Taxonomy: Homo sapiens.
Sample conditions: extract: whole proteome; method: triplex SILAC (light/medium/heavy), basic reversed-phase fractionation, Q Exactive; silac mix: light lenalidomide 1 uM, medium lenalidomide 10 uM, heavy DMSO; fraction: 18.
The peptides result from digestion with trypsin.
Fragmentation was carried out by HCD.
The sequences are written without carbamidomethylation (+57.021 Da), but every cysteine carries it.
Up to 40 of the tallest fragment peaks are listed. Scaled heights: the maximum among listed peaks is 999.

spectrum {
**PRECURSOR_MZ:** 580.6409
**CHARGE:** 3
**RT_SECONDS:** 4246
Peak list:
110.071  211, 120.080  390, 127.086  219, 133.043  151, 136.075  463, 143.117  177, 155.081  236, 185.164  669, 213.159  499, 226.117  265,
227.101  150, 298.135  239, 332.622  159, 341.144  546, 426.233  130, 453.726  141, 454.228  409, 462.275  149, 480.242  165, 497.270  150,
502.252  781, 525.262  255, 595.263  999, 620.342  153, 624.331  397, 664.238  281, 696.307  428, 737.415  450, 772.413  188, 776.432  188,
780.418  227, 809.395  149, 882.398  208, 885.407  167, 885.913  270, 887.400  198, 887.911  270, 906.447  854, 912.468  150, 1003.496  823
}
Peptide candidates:
#1 VIAPENLPPLTPYCR (prob. 99%)
PTMs: only the fixed ones; Molecular formula: C79H126N20O22S; Monoisotopic mass: 1738.9076 Da; Precursor error: -3.9 ppm; Protein match: ABI gene family member 3 (ABI3, Q9P2A4); Taxon: Homo sapiens; Neutral mass: 1738.901 Da
Assigned peaks: Imm-C(cam) = 133.043, Imm-Y = 136.075, a2 = 185.164, b2 = 213.159, int. PE = 227.101, y4 2+ = 298.135, int. PEN = 341.144, y7 2+ = 453.726, int. PENL = 454.228, y8 2+ = 502.252, y4 = 595.263, b6 = 624.331, y5 = 696.307, b7 = 737.415, y6 = 809.395, y7 = 906.447, y8 = 1003.496